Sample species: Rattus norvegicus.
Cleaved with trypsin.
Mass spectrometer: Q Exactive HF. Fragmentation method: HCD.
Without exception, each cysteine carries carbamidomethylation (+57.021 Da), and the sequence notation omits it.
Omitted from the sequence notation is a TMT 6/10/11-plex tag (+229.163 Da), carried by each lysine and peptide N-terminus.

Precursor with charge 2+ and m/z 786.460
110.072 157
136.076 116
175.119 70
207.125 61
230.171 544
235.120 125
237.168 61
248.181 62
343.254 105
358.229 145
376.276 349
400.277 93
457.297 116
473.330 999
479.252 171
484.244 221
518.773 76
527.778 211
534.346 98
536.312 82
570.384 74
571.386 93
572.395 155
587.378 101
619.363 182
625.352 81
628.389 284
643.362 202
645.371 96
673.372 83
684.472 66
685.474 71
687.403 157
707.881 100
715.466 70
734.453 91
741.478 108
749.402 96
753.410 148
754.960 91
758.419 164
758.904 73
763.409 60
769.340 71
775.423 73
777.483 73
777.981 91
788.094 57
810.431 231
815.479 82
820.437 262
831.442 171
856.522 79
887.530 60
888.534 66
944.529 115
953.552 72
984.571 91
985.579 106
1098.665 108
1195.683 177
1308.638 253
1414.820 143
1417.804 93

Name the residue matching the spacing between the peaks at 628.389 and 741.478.
The gap amounts to 113.089; the matching residue is leucine or isoleucine (L/I) at residue mass 113.084.

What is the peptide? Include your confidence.
GIIDLPDGGEK - 0.99

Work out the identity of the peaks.
230.171: cleaved tag; 376.276: y(1); 400.277: b(2); 619.363: y(4); 628.389: b(4); 643.362: y(10)(2+); 741.478: b(5); 831.442: y(6); 944.529: y(7); 953.552: b(7)

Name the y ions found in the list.
y1, y4, y6, y7 and y10.

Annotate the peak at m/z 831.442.
Peak at m/z 831.442, assigned y(6): the last 6 residues (PDGGEK), charge 1+.

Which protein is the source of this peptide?
Golgi membrane protein 1 (Golm1, A0ABK0M4C4), residues 533 to 543 (other genes whose proteins hold it: 1).

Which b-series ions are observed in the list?
b2, b4, b5 and b7.